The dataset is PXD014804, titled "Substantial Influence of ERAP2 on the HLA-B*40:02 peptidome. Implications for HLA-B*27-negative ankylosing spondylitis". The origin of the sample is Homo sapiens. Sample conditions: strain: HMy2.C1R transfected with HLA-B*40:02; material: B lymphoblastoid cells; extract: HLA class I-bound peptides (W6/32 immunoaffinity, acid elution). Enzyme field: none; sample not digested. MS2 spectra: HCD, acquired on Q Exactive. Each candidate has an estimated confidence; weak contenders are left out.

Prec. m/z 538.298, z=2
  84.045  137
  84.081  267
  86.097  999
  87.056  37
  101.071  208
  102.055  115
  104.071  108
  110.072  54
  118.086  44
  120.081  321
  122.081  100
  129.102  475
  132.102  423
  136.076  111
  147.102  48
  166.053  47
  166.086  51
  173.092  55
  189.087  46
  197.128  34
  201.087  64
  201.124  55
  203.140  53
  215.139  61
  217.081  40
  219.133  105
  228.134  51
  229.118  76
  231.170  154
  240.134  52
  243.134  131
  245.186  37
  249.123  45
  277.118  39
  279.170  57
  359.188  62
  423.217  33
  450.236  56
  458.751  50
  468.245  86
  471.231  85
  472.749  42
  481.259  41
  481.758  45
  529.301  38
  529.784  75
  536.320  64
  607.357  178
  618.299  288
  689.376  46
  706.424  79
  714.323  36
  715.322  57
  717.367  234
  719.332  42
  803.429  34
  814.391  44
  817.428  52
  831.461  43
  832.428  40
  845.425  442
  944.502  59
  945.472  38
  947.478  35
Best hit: RQADFVQVL
Confidence: likely, 80%
Other candidates: KETFKYFL - unlikely, 15%
Another sequence also explains some of the peaks.
Neutral mass: 1074.581 Da
Assigned peaks, taking the likeliest candidate: 132.102 (y(1)+ +L), 231.170 (y(2)+ +V), 471.231 (b(4)+), 618.299 (b(5)+ +F), 717.367 (b(6)+ +V), 359.188 (b(6)++), 845.425 (b(7)+ +Q), 423.217 (b(7)++), 944.502 (b(8)+ +V), 472.749 (b(8)++), 689.376 (a(6)+), 817.428 (a(7)+), 529.784 (parent-NH3++), 228.134 (internal VQ), 84.045 (imm Q-NH3), 86.097 (imm L/I), 101.071 (imm Q), 120.081 (imm F)